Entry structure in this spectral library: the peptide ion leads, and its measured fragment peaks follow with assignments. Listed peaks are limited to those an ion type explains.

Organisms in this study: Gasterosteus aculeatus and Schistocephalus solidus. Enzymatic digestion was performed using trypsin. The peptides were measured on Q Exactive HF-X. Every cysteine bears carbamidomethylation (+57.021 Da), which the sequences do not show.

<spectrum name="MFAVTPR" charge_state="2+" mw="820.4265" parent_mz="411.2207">
<mz_values>690.391 543.325 472.287 356.195 279.117 272.172 255.145 251.121 175.119 120.081 104.053</mz_values>
<intensity_values>544 1000 299 100 136 216 361 946 167 294 359</intensity_values>
<ion>"y6" "y5" "y4" "y3-17" "b2" "y2" "y2-17" "a2" "y1" "Imm-F" "Imm-M"</ion>
</spectrum>
Confidence: strong, 95%